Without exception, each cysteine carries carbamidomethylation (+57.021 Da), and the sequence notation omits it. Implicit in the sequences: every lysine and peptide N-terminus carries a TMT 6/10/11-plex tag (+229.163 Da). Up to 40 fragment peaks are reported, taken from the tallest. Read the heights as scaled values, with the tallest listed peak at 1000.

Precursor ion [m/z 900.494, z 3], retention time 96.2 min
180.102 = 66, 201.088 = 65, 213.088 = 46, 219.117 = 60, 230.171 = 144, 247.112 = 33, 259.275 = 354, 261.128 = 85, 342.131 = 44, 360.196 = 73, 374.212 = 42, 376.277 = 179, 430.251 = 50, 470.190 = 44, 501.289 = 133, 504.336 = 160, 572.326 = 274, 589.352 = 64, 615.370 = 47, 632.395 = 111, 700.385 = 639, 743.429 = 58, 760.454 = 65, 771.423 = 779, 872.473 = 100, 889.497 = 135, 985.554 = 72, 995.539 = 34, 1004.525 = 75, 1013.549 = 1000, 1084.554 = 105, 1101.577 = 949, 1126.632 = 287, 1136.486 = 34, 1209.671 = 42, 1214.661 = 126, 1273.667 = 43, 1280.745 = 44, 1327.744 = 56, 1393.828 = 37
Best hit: EAAAQAEIIM[+15.9949]VLLPDEQQQK
How sure: secure
Mods: oxidation on M10; Chemical formula: C112[13C]8H201N27[15N]2O38S; Cleavages seen: 17 of 19; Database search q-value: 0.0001; Organism: Bacillus subtilis; Order not fixed by the main ion series: E1-A2, E7-I8
Peaks accounted for:
b8	1013.549
y7	1101.577
b6	771.423
b5	700.385
b9	1126.632
b4	572.326
y1	376.277
y2	504.336
whole tag	230.171
y5	889.497
b3	501.289
y8	1214.661
y3	632.395
y7-NH3	1084.554
y5-NH3	872.473
int IM[+15.9949]	261.128
y6	1004.525
int IM[+15.9949]V	360.196
a8	985.554
y4	760.454
int AE	201.088
int M[+15.9949]V-CO	219.117
y4-NH3	743.429
y9	1327.744
b2	430.251
y3-NH3	615.370
int PD	213.088
int PDEQ	470.190
int PDE	342.131
b10	1273.667
int IIM[+15.9949]	374.212
b10-CH4SO	1209.671
b8-H2O	995.539
int M[+15.9949]V	247.112

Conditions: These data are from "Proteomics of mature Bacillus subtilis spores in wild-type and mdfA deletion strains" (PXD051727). The sample material stems from Bacillus subtilis PY79. Sample conditions: strain: PY79; material: mature spores; extract: high pH reversed-phase peptide fraction; fraction: 3. For digestion, trypsin was used. The peptides were measured on Orbitrap Fusion.